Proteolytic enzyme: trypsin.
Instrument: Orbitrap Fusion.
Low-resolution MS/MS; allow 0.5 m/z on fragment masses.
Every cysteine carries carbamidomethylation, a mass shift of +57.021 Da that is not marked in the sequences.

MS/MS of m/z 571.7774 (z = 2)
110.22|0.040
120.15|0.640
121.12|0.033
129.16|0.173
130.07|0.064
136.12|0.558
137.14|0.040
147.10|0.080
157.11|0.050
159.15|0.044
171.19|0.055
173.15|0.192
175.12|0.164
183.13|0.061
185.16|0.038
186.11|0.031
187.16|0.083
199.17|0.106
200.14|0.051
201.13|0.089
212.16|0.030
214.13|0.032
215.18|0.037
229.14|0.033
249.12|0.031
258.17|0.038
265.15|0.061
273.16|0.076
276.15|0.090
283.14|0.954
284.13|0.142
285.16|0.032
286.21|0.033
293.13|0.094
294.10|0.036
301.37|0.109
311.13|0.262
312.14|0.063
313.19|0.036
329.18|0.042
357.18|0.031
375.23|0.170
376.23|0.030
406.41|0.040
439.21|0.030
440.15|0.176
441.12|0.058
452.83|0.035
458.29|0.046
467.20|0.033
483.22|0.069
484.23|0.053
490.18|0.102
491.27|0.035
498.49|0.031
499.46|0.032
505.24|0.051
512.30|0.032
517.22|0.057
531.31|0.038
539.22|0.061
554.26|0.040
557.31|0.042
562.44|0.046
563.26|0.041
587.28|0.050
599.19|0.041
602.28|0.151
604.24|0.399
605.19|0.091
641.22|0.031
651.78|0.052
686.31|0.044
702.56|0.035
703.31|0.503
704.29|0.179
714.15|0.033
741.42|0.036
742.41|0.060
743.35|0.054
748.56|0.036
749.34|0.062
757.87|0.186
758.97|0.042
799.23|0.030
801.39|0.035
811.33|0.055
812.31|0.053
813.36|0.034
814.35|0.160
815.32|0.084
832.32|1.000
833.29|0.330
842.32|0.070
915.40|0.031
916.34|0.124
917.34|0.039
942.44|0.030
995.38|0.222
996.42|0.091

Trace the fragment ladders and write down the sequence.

The precursor, m/z 571.7774 with charge state 2+, has neutral mass 1141.540 Da.

Take water plus a proton (19.018) as the start and read the y series from the C-terminus:
y1 175.12: +156.10 = R
y2 276.15: +101.03 = T
y3 375.23: +99.08 = V
y4 490.18: +114.95 = D
y5 604.24: +114.06 = N
y6 703.31: +99.07 = V
y7 832.32: +129.01 = E
y8 995.38: +163.06 = Y
Gap between the last y ion and the whole peptide (MH+): 147.17 = F

b ladder as read from the N-terminus, with a proton (1.007) as the base:
b2 311.13: +310.12 = a gap, perhaps F + Y, or M(+15.99) + Y
b3 440.15: +129.02 = E
b4 539.22: +99.07 = V

The sequence assigned to this spectrum is FYEVNDVTR, and its computed mass is 1141.540 Da.

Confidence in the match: 0.99
Labelled peaks:
136.12 immonium Y
175.12 y1
276.15 y2
283.14 a2
293.13 b2-H2O
311.13 b2
357.18 y3-H2O
375.23 y3
376.23 y3 isotope
440.15 b3
441.12 b3 isotope
490.18 y4
491.27 y4 isotope
539.22 b4
604.24 y5
605.19 y5 isotope
686.31 y6-NH3
703.31 y6
704.29 y6 isotope
814.35 y7-H2O
832.32 y7
833.29 y7 isotope
995.38 y8
996.42 y8 isotope